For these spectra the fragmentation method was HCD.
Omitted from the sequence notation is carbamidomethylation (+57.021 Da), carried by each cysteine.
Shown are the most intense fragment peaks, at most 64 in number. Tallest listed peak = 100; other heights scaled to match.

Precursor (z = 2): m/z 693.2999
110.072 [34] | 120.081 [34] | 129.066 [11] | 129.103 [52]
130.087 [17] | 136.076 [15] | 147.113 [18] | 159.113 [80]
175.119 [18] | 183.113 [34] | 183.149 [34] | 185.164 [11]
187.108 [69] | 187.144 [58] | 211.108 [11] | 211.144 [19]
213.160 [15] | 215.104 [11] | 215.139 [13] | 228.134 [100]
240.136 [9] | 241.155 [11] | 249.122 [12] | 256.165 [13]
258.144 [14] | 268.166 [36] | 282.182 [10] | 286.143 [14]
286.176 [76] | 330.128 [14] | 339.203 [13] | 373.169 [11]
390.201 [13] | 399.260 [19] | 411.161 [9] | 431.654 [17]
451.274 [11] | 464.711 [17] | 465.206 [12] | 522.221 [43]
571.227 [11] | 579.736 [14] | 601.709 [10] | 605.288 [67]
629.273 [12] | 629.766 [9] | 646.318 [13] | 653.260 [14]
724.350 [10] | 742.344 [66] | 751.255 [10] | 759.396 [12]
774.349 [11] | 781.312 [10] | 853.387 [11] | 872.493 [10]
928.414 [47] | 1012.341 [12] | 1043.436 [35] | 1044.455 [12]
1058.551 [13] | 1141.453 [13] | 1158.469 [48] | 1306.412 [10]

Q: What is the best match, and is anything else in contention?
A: GAVDDGEHSQNEK
Posterior probability: 0.99

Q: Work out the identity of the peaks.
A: 110.07 [imm. H], 129.07 [b2], 129.10 [y1-H2O], 130.09 [y1-NH3], 147.11 [y1], 187.11 [internal VD-CO], 215.10 [internal VD], 228.13 [b3], 258.14 [y2-H2O], 330.13 [internal VDD], 373.17 [y3-NH3], 390.20 [y3], 411.16 [internal GEHS], 464.71 [y8 2+], 522.22 [y9 2+], 571.23 [y10-NH3 2+], 579.74 [y10 2+], 605.29 [y5], 629.27 [y11 2+], 742.34 [y6], 781.31 [b8], 853.39 [y7-H2O], 928.41 [y8], 1043.44 [y9], 1141.45 [y10-NH3], 1158.47 [y10]

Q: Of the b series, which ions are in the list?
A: b2, b3 and b8.